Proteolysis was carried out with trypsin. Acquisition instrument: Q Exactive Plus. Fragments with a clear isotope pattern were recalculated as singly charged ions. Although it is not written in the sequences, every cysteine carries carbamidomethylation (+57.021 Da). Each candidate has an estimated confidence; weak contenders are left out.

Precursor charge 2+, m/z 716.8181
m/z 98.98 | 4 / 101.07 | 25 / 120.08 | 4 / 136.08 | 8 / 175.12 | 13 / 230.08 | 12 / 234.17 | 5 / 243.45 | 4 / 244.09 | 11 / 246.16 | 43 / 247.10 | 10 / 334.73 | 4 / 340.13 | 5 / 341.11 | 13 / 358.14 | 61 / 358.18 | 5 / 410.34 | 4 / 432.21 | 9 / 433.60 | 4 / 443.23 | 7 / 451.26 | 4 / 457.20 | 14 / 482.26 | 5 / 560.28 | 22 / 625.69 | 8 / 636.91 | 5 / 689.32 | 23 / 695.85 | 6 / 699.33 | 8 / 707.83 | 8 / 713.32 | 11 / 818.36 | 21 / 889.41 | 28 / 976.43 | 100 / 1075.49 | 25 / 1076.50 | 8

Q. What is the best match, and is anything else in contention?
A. {"NDQVSAEEGAADAR": 0.99}

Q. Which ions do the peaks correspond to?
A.
101.07: Q immonium
175.12: y1
230.08: b2
244.09: int(DQ)
246.16: y2
340.13: b3-H2O
341.11: b3-NH3
358.14: b3
432.21: y4
457.20: b4
560.28: y6
689.32: y7
707.83: prec-H2O++
818.36: y8
889.41: y9
976.43: y10
1075.49: y11